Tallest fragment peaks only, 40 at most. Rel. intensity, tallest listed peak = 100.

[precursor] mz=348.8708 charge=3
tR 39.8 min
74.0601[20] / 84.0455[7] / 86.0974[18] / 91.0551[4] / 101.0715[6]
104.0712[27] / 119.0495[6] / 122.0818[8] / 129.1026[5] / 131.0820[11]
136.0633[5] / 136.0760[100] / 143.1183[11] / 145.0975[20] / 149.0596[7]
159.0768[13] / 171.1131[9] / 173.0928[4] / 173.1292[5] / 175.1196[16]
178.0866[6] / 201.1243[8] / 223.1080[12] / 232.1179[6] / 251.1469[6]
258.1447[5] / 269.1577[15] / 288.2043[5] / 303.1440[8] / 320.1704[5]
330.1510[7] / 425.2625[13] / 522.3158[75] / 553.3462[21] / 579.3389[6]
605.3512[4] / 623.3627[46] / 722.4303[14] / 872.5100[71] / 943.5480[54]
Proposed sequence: TAYRPPALR - secure, 98%
Modified residues: none
Calculated mass: 1043.5876 Da
Error: +2.8 ppm
Share of listed intensity explained: 49%
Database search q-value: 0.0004
Protein: Eukaryotic translation initiation factor 2A (EIF2A, Q9BY44)
Protein positions: 444-452
Precursor neutral mass: 1043.591 Da
Annotated peaks: 74.0601 [a(1)], 86.0974 [immonium L/I], 136.0760 [immonium Y], 145.0975 [a(2)], 173.0928 [b(2)], 175.1196 [y(1)], 288.2043 [y(2)], 320.1704 [int(YR)], 553.3462 [y(5)], 872.5100 [y(7)], 943.5480 [y(8)]
Likely interfering peptide: YSAVTPHLR (3+), giving 425.2625 [y(3)], 522.3158 [y(4)], 623.3627 [y(5)], 722.4303 [y(6)]

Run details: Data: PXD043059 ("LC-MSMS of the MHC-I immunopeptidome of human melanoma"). The analysed material came from Homo sapiens. Which protease was used? None; the peptides were measured undigested. Which instrument? orbitrap.